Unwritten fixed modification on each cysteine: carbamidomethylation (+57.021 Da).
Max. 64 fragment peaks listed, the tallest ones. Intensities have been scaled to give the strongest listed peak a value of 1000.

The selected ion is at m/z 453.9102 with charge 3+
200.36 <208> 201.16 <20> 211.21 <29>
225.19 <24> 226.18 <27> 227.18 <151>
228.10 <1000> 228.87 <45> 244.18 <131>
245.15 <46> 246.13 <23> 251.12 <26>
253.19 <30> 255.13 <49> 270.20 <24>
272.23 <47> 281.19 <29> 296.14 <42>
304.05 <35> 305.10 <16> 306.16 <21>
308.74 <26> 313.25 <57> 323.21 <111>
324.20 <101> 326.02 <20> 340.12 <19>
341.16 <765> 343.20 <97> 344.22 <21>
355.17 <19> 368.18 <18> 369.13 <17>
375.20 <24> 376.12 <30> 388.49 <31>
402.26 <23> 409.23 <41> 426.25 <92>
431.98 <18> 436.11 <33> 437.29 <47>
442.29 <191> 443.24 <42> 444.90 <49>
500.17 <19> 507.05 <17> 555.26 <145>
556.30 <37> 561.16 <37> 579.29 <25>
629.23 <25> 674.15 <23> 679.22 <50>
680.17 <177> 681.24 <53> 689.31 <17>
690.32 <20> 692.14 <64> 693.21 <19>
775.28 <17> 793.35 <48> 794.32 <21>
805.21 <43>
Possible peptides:
#1 GKMDEMILVAPR [0.90]
PTMs: none
Precursor error: +2.7 ppm
Share of listed intensity explained: 14%
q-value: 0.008
Order not shown by the fragments: G1-E5, A10-R12
Peak assignments: {"442.29": "y4", "555.26": "y5", "343.20": "y3", "692.14": "b6", "805.21": "b7", "443.24": "y4+i", "561.16": "b5", "556.30": "y5+i", "693.21": "b6+i"}

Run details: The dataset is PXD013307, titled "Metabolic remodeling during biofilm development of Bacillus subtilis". The sample derives from Bacillus subtilis subsp. subtilis NCIB 3610 = ATCC 6051 = DSM 10. The sample: strain: NCIB 3610; material: pellicle biofilm cells; time: 32 h. Enzyme used for proteolysis: trypsin. Fragmentation used: HCD. Fragment tolerance: 0.5 m/z.